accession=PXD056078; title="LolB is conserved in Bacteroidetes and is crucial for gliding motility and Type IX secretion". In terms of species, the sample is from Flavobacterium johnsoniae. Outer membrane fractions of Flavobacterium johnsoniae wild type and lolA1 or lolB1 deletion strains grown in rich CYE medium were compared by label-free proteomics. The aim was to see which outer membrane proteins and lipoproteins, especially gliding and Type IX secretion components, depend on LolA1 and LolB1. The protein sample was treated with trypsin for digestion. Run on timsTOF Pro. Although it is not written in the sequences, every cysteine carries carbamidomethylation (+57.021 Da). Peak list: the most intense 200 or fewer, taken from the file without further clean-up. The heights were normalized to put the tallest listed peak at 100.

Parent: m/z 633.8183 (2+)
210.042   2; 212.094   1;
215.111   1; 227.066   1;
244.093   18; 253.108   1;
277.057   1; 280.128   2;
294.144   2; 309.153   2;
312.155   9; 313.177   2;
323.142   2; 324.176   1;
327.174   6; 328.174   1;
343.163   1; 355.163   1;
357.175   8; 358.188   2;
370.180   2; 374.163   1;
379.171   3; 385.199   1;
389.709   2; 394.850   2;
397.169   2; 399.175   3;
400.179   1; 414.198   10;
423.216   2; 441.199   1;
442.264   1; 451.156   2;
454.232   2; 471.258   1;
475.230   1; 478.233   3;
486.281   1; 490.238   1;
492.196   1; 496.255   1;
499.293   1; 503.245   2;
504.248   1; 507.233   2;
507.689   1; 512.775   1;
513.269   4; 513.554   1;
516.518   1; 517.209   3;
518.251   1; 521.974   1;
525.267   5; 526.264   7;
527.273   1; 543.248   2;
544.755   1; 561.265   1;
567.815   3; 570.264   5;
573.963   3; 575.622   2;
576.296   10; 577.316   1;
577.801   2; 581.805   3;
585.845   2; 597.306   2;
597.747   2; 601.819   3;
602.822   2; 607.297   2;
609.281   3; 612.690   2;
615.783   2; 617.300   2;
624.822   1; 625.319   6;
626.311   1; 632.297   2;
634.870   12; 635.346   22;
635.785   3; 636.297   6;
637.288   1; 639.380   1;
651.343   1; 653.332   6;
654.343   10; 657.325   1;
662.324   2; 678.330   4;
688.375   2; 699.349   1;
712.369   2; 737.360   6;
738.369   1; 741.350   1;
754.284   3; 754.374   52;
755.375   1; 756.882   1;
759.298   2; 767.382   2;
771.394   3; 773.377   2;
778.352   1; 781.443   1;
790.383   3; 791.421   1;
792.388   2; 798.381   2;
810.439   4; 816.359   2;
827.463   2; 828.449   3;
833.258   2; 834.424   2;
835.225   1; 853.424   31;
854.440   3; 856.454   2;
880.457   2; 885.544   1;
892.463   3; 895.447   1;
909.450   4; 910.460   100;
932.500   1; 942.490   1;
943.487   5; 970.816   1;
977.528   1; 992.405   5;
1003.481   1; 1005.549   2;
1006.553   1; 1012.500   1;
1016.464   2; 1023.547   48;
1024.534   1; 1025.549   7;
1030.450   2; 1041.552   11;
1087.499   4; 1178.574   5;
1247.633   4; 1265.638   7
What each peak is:
y4: 454.232
y5: 525.267
y6: 653.332
y7: 754.374
y9: 910.460
y10: 1023.547
y11 2+: 576.296
b2: 244.093
b3: 357.175
b4: 414.198
b5: 513.269
y6-NH3: 636.297
y7-NH3: 737.360
y9-H2O: 892.463
y10-H2O: 1005.549
b2-NH3: 227.066
b4-NH3: 397.169
b10-NH3: 1016.464
precursor-H2O 2+: 624.822
precursor-NH3 2+: 625.319
y7-NH3 isotope: 738.369
y7 isotope: 755.375
y10-H2O isotope: 1006.553
Candidate: DQLGVTQAGYSK
Confidence in the match: near certain
Modified residues: none
Elemental formula: C54H87N15O20
Calculated mass: 1265.6252 Da
Precursor error: -2.5 ppm
Bond coverage: 8 of 11
Measured neutral mass: 1265.622 Da
Termini: one end was not made by the enzyme
Residues whose order the peaks leave open: G9-K12